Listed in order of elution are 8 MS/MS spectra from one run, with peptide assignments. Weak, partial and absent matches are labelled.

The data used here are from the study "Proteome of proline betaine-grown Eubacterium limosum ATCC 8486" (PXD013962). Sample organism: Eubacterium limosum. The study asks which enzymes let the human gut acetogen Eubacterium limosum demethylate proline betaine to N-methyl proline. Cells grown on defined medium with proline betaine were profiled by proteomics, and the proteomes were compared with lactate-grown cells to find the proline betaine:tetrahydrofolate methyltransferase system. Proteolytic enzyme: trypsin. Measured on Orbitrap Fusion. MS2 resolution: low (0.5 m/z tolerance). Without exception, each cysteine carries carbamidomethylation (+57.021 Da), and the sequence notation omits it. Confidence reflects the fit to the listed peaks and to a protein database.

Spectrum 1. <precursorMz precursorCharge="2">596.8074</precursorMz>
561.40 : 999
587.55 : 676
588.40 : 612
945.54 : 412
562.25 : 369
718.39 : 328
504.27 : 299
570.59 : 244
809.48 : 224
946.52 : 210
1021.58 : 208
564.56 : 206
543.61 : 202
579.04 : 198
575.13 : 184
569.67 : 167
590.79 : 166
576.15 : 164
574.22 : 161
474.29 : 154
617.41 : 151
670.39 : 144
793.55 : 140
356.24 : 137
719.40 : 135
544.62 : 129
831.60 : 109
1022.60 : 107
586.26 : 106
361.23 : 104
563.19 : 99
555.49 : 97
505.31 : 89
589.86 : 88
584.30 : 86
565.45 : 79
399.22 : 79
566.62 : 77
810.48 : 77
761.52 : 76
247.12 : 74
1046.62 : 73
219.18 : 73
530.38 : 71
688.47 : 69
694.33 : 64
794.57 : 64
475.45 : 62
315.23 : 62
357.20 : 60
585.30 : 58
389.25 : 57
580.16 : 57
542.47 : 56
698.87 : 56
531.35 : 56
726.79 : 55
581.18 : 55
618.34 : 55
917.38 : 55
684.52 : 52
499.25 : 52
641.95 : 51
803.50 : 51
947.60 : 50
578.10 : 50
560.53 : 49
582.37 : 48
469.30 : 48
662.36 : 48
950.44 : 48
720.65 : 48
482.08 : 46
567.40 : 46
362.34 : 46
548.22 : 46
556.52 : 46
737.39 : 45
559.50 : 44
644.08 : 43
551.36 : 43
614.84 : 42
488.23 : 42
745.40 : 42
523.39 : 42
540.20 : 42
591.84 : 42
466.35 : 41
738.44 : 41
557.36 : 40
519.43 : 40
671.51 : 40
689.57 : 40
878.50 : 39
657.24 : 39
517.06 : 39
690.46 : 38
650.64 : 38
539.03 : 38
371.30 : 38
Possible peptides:
  M[+15.9949]VNLTIDNQK with an M+1 precursor	99%
Monoisotopic mass: 1190.5965 Da | Bond coverage: 7 of 9 | Order not fixed by the main ion series: M1-V2, Q9-K10
Interpreted peaks:
| m/z | ion |
|---|---|
| 219.18 | a2 |
| 247.12 | b2 |
| 361.23 | b3 |
| 389.25 | y3 |
| 474.29 | b4 |
| 475.45 | b4 isotope |
| 504.27 | y4 |
| 505.31 | y4 isotope |
| 587.55 | p-H2O 2+ |
| 617.41 | y5 |
| 618.34 | y5 isotope |
| 670.39 | b6-H2O |
| 671.51 | b6-H2O isotope |
| 688.47 | b6 |
| 689.57 | b6 isotope |
| 718.39 | y6 |
| 719.40 | y6 isotope |
| 803.50 | b7 |
| 831.60 | y7 |
| 917.38 | b8 |
| 945.54 | y8 |
| 946.52 | y8 isotope |

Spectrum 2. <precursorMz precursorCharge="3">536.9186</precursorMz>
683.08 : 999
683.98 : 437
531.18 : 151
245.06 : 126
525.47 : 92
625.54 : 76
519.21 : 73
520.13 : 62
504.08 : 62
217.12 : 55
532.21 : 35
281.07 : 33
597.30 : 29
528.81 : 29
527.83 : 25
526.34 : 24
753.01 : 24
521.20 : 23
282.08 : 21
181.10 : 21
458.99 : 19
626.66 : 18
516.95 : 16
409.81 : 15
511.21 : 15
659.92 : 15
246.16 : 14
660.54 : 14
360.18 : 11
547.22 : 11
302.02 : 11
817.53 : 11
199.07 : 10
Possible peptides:
  DEN[+0.9840]GEFVLNEEGKK	70%
Interpreted peaks:
| m/z | ion |
|---|---|
| 217.12 | a2 |
| 245.06 | b2 |
| 531.18 | p-H2O 3+ |
| 625.54 | y11 2+ |
| 683.08 | y12 2+ |

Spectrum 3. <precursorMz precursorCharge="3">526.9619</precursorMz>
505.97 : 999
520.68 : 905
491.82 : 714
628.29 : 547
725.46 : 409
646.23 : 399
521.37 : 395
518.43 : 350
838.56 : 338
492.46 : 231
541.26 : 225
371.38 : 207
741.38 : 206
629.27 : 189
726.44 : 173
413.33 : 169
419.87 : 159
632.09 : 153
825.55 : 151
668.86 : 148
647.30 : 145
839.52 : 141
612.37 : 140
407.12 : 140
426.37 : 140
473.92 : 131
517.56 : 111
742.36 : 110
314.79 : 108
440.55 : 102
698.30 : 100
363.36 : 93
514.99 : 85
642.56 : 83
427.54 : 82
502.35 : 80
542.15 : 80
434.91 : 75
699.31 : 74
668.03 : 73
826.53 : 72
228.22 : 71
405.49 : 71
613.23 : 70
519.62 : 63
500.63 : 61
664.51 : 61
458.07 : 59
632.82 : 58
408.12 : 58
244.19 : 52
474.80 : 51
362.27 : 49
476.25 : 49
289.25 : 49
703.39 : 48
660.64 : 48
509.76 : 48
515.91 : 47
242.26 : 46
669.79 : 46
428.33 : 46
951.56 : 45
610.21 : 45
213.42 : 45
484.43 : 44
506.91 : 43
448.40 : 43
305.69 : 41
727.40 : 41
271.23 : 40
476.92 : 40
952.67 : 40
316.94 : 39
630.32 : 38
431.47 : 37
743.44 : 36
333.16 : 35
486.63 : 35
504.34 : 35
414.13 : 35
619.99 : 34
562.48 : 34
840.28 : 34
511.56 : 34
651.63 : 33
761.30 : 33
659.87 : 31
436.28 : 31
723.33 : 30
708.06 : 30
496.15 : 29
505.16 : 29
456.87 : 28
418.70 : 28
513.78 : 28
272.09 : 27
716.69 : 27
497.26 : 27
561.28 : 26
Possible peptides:
  RVNLELILSN[+0.9840]HNR	99%
Monoisotopic mass: 1577.8638 Da | Precursor error: +0.1 ppm | Bond coverage: 7 of 12 | Order not fixed by the main ion series: R1-E5, N12-R13
Interpreted peaks:
| m/z | ion |
|---|---|
| 228.22 | a2 |
| 289.25 | y2 |
| 314.79 | y5 2+ |
| 363.36 | b6 2+ |
| 371.38 | y6 2+ |
| 419.87 | b7 2+ |
| 426.37 | y3 |
| 521.37 | p-H2O 3+ |
| 541.26 | y4 |
| 542.15 | y4 isotope |
| 612.37 | b5 |
| 613.23 | b5 isotope |
| 628.29 | y5 |
| 629.27 | y5 isotope |
| 646.23 | b11 2+ |
| 725.46 | b6 |
| 726.44 | b6 isotope |
| 741.38 | y6 |
| 742.36 | y6 isotope |
| 838.56 | b7 |
| 839.52 | b7 isotope |
| 951.56 | b8 |

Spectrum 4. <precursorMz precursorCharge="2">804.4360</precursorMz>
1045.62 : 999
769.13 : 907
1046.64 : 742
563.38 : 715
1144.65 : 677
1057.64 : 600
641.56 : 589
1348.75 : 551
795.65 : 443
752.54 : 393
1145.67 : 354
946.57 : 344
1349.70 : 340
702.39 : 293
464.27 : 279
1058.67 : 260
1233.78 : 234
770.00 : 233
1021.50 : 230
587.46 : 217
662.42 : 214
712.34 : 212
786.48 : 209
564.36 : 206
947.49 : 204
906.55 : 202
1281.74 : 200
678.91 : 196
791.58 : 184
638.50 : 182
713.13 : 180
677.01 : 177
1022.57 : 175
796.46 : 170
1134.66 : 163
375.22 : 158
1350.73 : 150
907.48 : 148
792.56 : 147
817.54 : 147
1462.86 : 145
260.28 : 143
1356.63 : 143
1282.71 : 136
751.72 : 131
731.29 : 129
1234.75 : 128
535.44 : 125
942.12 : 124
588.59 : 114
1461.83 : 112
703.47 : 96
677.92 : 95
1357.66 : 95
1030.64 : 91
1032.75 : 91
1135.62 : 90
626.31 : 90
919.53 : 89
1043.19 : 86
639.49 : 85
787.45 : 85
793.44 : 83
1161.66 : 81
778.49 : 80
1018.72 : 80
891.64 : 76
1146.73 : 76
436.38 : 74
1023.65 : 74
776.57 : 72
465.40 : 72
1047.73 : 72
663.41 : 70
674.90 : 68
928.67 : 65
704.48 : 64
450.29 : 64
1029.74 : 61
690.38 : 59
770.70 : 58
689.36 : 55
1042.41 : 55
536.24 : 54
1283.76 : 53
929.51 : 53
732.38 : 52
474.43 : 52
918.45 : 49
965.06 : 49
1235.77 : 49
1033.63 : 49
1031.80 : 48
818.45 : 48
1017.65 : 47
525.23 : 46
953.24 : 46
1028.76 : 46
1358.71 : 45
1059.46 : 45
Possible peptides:
  ALAAHVVEN[+0.9840]DLVDLK	99%
Monoisotopic mass: 1606.8566 Da | Precursor error: +0.5 ppm | Bond coverage: 14 of 14 | Order not fixed by the main ion series: none
Interpreted peaks:
| m/z | ion |
|---|---|
| 260.28 | y2 |
| 375.22 | y3 |
| 436.38 | a5 |
| 464.27 | b5 |
| 465.40 | b5 isotope |
| 474.43 | y4 |
| 535.44 | a6 |
| 563.38 | b6 |
| 564.36 | b6 isotope |
| 587.46 | y5 |
| 641.56 | y11 2+ |
| 662.42 | b7 |
| 663.41 | b7 isotope |
| 674.90 | b13 2+ |
| 677.01 | y12 2+ |
| 702.39 | y6 |
| 703.47 | y6 isotope |
| 712.34 | y13 2+ |
| 769.13 | y14 2+ |
| 791.58 | b8 |
| 795.65 | p-H2O 2+ |
| 817.54 | y7 |
| 818.45 | y7 isotope |
| 906.55 | b9 |
| 907.48 | b9 isotope |
| 946.57 | y8 |
| 947.49 | y8 isotope |
| 1021.50 | b10 |
| 1022.57 | b10 isotope |
| 1045.62 | y9 |
| 1046.64 | y9 isotope |
| 1134.66 | b11 |
| 1135.62 | b11 isotope |
| 1144.65 | y10 |
| 1145.67 | y10 isotope |
| 1233.78 | b12 |
| 1234.75 | b12 isotope |
| 1281.74 | y11 |
| 1282.71 | y11 isotope |
| 1348.75 | b13 |
| 1349.70 | b13 isotope |
| 1461.83 | b14 |

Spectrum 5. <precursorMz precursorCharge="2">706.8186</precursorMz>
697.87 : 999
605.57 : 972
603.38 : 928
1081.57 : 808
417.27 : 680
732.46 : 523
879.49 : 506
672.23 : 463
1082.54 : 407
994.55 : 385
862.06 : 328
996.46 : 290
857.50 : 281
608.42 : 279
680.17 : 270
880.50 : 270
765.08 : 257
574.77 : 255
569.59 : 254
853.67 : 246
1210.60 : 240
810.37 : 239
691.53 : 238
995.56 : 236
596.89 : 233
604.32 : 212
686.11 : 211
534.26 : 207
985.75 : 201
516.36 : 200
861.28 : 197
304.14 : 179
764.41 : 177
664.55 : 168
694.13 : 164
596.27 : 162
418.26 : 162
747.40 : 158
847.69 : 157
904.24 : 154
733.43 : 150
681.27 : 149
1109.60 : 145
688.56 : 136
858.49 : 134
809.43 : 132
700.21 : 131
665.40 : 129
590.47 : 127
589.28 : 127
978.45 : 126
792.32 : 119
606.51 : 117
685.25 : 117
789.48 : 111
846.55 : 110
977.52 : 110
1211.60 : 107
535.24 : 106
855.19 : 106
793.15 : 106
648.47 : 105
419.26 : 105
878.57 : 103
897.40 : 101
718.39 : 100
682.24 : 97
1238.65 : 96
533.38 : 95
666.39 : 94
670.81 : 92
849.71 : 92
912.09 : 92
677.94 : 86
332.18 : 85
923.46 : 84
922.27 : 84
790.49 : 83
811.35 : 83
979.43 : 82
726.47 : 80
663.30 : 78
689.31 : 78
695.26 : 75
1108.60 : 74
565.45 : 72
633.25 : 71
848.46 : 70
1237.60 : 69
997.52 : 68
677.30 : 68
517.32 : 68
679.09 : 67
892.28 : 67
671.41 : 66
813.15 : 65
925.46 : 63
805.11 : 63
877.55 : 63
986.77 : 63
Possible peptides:
  AMQ[+0.9840]SDFESVLER	98%
Monoisotopic mass: 1411.6289 Da | Precursor error: -4.5 ppm | Bond coverage: 11 of 11 | Order not fixed by the main ion series: none
Interpreted peaks:
| m/z | ion |
|---|---|
| 304.14 | a3 or y2 |
| 332.18 | b3 |
| 417.27 | y3 |
| 418.26 | y3 isotope |
| 516.36 | y4 |
| 534.26 | b5 |
| 603.38 | y5 |
| 604.32 | y5 isotope |
| 663.30 | b6-H2O |
| 671.41 | y11 2+ |
| 697.87 | p-H2O 2+ |
| 732.46 | y6 |
| 733.43 | y6 isotope |
| 792.32 | b7-H2O |
| 810.37 | b7 |
| 811.35 | b7 isotope |
| 879.49 | y7 |
| 880.50 | y7 isotope |
| 897.40 | b8 |
| 977.52 | y8-NH3 |
| 978.45 | b9-H2O |
| 994.55 | y8 |
| 995.56 | y8 isotope |
| 996.46 | b9 |
| 997.52 | b9 isotope |
| 1081.57 | y9 |
| 1082.54 | y9 isotope |
| 1109.60 | b10 |
| 1210.60 | y10 |
| 1211.60 | y10 isotope |
| 1238.65 | b11 |

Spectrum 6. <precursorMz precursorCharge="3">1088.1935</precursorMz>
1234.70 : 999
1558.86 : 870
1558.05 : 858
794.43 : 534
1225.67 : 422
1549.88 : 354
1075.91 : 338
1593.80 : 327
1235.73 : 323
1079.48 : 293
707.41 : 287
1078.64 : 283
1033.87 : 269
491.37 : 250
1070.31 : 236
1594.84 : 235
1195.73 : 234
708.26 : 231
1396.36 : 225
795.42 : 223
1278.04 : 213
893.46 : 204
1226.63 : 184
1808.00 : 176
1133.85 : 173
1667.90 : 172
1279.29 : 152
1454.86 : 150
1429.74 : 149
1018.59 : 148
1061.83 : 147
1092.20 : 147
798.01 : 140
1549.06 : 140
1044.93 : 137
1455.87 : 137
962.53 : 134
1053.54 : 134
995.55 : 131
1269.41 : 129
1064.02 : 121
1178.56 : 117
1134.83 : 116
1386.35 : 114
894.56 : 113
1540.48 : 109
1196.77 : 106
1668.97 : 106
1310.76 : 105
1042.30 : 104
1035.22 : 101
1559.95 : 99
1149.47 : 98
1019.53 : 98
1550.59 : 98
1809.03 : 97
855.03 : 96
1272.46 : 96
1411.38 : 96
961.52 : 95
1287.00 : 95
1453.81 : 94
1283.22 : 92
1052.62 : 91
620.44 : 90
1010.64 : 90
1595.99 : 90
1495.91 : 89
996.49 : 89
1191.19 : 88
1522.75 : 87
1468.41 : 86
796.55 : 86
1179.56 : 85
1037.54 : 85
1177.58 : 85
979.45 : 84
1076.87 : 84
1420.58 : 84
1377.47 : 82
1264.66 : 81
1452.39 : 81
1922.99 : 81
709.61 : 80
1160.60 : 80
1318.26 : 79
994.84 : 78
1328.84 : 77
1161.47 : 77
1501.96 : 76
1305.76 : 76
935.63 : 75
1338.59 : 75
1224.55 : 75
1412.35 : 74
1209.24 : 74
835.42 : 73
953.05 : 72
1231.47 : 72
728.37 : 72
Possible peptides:
  SISAIDNFM[+15.9949]SIN[+0.9840]NAVDVDLFGQVSSESSGIK with an M+1 precursor	40%
  SISAIDN[+0.9840]FM[+15.9949]SINNAVDVDLFGQVSSESSGIK with an M+1 precursor	25%
  SISAIDNFM[+15.9949]SINN[+0.9840]AVDVDLFGQVSSESSGIK with an M+1 precursor	25%
Interpreted peaks under the best match:
| m/z | ion |
|---|---|
| 491.37 | y5 |
| 620.44 | y6 |
| 707.41 | y7 |
| 794.43 | y8 |
| 795.42 | y8 isotope |
| 798.01 | b15 2+ |
| 893.46 | y9 |
| 894.56 | y9 isotope |
| 962.53 | b18 2+ |
| 995.55 | b9 |
| 996.49 | b9 isotope |
| 1078.64 | y11 |
| 1177.58 | b11-H2O |
| 1178.56 | b11-NH3 |
| 1179.56 | b11-NH3 isotope |
| 1195.73 | b11 |
| 1196.77 | b11 isotope |
| 1225.67 | y12 |
| 1226.63 | y12 isotope |
| 1234.70 | b23 2+ |
| 1269.41 | b24-H2O 2+ |
| 1310.76 | b12 |
| 1386.35 | b26 2+ |
| 1429.74 | b27 2+ |
| 1452.39 | y27 2+ |
| 1453.81 | y14 |
| 1501.96 | b29 2+ |
| 1558.05 | b30 2+ |
| 1667.90 | y16 |
| 1668.97 | y16 isotope |

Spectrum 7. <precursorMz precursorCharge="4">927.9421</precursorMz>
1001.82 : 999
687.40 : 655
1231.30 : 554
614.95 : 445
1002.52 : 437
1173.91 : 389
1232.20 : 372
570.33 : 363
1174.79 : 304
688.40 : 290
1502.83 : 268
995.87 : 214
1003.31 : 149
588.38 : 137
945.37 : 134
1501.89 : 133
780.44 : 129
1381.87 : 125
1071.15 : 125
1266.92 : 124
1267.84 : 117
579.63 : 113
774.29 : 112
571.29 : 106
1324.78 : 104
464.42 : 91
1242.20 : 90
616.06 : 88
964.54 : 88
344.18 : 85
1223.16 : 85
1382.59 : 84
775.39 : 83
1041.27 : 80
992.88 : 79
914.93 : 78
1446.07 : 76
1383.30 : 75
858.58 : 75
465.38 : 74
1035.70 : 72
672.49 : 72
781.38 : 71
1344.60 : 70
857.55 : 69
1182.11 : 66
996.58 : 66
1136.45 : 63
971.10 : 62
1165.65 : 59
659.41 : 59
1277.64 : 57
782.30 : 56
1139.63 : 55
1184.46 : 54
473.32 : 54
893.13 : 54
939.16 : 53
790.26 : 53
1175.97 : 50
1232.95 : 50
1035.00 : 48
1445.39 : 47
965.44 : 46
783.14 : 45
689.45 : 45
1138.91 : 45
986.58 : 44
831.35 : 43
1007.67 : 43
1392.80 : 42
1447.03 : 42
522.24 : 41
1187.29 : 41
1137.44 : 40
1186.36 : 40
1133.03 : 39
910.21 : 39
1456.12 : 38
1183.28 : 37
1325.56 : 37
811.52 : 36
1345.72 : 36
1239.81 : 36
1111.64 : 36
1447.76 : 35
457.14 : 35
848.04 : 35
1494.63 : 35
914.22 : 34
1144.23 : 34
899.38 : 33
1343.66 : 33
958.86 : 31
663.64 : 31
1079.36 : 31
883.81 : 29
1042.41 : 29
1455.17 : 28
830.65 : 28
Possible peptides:
  M[+15.9949]DVLLPLFDDADPTWELVAMTCDNAGIPNTVEK with an M+2 precursor	90%
Monoisotopic mass: 3705.7252 Da | Bond coverage: 7 of 32 | From protein: Methylcorrinoid:tetrahydrofolate methyltransferase (mtqA, P0DX08) | Order not fixed by the main ion series: M1-L5, P6-L7, D9-A11, P13-A25, G26-I27, P28-K33
Interpreted peaks:
| m/z | ion |
|---|---|
| 344.18 | b3-H2O or y6 2+ |
| 570.33 | b5-H2O |
| 571.29 | b5-H2O isotope |
| 588.38 | b5 |
| 687.40 | y6 |
| 688.40 | y6 isotope |
| 780.44 | b7-H2O or b14 2+ |
| 857.55 | y8 |
| 945.37 | b8 |
| 1139.63 | y11-H2O |
| 1173.91 | y21 2+ |
| 1231.30 | y22 2+ |
| 1266.92 | y23 2+ or b22-H2O 2+ |
| 1343.66 | b12-H2O |
| 1381.87 | y25 2+ |
| 1455.17 | y26 2+ |
| 1501.89 | b27-H2O 2+ |
| 1502.83 | y27-H2O 2+ |

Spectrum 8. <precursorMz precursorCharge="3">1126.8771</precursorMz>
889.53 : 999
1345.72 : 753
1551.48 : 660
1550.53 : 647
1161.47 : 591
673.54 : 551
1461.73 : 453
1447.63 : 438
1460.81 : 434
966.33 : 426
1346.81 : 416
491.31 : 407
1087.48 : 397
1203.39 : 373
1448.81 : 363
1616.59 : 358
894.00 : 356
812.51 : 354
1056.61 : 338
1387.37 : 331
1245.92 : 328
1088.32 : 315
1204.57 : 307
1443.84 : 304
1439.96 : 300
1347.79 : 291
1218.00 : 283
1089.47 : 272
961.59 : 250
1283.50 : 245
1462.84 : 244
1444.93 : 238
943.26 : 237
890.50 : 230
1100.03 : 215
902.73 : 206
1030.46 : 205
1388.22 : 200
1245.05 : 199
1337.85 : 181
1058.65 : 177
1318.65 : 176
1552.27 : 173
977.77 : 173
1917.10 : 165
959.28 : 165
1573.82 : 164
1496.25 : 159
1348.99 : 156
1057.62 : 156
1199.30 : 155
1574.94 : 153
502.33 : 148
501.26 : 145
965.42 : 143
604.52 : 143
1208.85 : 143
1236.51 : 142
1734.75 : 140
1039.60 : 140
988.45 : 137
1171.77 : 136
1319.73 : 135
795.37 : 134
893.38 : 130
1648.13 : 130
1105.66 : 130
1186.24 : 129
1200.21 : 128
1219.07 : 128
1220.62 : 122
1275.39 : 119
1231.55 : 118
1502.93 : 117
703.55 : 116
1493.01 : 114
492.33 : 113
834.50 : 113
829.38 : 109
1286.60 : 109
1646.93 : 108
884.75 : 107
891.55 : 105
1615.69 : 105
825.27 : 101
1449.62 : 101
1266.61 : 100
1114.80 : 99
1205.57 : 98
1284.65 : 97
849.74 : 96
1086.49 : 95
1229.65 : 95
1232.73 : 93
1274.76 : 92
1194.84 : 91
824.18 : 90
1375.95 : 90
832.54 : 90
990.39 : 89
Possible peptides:
  ALAMNPDVMLFDEPTSALDPEMVGEVLNVMK with an M+2 precursor	98%
Monoisotopic mass: 3375.6111 Da | Bond coverage: 18 of 30 | Order not fixed by the main ion series: A1-N5, P6-V8, P14-A17, P20-M22, N28-V29
Interpreted peaks:
| m/z | ion |
|---|---|
| 491.31 | y4 |
| 492.33 | y4 isotope |
| 501.26 | b5 |
| 604.52 | y5 |
| 673.54 | y12 2+ |
| 703.55 | y6 |
| 795.37 | b8-NH3 |
| 812.51 | b8 |
| 832.54 | y7 |
| 889.53 | y8 |
| 890.50 | y8 isotope |
| 902.73 | b17 2+ |
| 959.28 | b18 2+ |
| 965.42 | y18 2+ |
| 988.45 | y9 |
| 1030.46 | y19 2+ |
| 1039.60 | b10-NH3 |
| 1056.61 | b10 |
| 1057.62 | b10 isotope |
| 1087.48 | y20 2+ |
| 1161.47 | y21 2+ |
| 1186.24 | b22-H2O 2+ |
| 1203.39 | b11 |
| 1204.57 | b11 isotope |
| 1218.00 | y22 2+ |
| 1231.55 | y11-NH3 |
| 1232.73 | y11-NH3 isotope |
| 1283.50 | y23 2+ |
| 1318.65 | b12 |
| 1319.73 | b12 isotope |
| 1337.85 | b25 2+ |
| 1345.72 | y12 |
| 1346.81 | y12 isotope |
| 1387.37 | b26 2+ |
| 1443.84 | b27 2+ |
| 1447.63 | b13 |
| 1448.81 | b13 isotope |
| 1460.81 | y13 |
| 1461.73 | y13 isotope |
| 1550.53 | b29 2+ |
| 1573.82 | y14 |
| 1574.94 | y14 isotope |
| 1615.69 | b30 2+ |
| 1917.10 | b18 |